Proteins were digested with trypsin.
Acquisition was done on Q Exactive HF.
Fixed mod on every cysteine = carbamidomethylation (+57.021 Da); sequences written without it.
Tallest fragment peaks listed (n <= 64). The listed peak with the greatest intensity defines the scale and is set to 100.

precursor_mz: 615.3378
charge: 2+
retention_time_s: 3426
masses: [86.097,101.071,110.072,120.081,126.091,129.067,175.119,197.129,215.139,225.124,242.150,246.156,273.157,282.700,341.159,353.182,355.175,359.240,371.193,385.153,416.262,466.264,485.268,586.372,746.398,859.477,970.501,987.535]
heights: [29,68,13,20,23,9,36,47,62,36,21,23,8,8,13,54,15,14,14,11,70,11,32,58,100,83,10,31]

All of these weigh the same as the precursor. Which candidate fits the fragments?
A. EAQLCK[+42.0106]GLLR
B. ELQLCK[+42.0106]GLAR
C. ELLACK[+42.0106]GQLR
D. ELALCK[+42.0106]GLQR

B: ELQLCK[+42.0106]GLAR. b and y ions matched in the spectrum: 1 for A, 9 for B, 3 for C and 3 for D.

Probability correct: 99%
Fragment ions:
y6 746.398
y7 859.477
y4 416.262
imm. Q 101.071
a2 215.139
y5 586.372
b3-H2O 353.182
b2-H2O 225.124
y1 175.119
y8 987.535
imm. L/I 86.097
imm. K(ac)-NH3 126.091
y2 246.156
int LQ 242.150
y3 359.240
b3 371.193
b4-H2O 466.264